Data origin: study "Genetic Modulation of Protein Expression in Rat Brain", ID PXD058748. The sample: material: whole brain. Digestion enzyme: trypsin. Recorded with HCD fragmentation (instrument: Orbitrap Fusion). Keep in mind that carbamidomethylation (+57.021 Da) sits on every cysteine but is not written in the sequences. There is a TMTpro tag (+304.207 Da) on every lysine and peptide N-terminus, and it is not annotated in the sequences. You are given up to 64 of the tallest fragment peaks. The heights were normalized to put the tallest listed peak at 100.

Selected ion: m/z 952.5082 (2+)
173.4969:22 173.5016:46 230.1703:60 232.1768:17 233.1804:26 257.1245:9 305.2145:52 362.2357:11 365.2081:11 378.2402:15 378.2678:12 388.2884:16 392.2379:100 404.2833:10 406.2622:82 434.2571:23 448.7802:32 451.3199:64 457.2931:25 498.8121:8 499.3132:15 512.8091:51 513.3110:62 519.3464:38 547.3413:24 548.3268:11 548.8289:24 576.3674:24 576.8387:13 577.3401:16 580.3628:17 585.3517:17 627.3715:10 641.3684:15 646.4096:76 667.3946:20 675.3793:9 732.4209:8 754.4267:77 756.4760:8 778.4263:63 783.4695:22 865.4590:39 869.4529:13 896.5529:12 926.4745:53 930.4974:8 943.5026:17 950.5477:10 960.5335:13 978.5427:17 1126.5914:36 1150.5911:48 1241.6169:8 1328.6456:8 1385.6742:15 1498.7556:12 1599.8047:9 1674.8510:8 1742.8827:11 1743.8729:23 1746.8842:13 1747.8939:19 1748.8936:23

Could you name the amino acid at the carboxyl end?
Lysine (K).

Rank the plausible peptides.
TLGSDSIGDSSEK (high)

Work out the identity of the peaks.
b1 = 406.26, y4 = 754.43, y1 = 451.32, b5 = 778.43, y6 = 926.47, tag ion = 305.21, b9 = 1150.59, b6 = 865.46, b2 = 519.35, y8 = 1126.59, b3 = 576.37, y3 = 667.39, b7 = 978.54, p-H2O++ = 943.50, y2 = 580.36, y11 = 1385.67, b7-H2O = 960.53, y5 = 869.45, y12 = 1498.76, a1 = 378.27, a7 = 950.55, y10 = 1328.65, y9 = 1241.62

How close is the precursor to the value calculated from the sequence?
The m/z should be 952.5088 in theory, so the error is -0.7 ppm.